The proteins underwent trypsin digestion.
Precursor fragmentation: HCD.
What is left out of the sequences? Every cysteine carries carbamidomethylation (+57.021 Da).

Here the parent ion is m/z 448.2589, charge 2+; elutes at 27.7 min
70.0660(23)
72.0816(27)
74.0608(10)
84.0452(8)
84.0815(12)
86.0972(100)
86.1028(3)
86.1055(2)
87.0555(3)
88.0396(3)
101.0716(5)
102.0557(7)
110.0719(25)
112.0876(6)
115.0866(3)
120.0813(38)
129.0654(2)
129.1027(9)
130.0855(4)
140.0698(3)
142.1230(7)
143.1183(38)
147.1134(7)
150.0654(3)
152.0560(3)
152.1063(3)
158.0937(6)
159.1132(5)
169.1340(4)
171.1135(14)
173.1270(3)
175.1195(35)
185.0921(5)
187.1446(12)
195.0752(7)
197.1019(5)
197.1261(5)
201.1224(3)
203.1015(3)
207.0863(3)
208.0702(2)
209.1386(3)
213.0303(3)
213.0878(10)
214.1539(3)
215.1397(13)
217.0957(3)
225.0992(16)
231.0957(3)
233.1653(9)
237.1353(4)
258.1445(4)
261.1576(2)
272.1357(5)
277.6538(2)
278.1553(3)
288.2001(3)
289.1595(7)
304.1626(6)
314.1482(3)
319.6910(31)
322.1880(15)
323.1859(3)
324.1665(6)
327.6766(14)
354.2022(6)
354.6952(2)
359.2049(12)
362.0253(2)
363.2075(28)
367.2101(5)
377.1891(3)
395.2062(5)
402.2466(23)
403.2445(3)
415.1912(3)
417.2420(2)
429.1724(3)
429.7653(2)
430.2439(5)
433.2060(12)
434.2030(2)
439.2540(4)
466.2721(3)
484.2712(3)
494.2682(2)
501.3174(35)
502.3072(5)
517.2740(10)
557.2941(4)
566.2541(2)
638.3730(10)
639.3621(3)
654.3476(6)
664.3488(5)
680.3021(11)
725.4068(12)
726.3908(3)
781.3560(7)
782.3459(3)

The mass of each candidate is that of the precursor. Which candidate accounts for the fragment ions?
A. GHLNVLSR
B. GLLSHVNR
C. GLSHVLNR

GLSHVLNR, listed as C. b and y ions with a match: 1 for A, 5 for B and 12 for C.

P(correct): 99%
Ions assigned: 72.0816 -> imm. V, 86.0972 -> imm. L/I, 87.0555 -> imm. N, 110.0719 -> imm. H, 112.0876 -> imm. R-NH3, 143.1183 -> a2, 158.0937 -> y1-NH3, 171.1135 -> b2, 173.1270 -> internal LS-CO, 175.1195 -> y1, 197.1019 -> internal SH-CO, 201.1224 -> internal LS, 207.0863 -> internal SH-H2O, 209.1386 -> internal HV-CO, 225.0992 -> internal SH, 237.1353 -> internal HV, 258.1445 -> b3, 272.1357 -> y2-NH3, 289.1595 -> y2, 319.6910 -> y5++, 324.1665 -> internal SHV, 354.2022 -> y6-H2O++, 354.6952 -> y6-NH3++, 363.2075 -> y6++, 367.2101 -> a4, 377.1891 -> b4-H2O, 395.2062 -> b4, 402.2466 -> y3, 439.2540 -> precursor-H2O++, 494.2682 -> b5, 501.3174 -> y4, 638.3730 -> y5, 725.4068 -> y6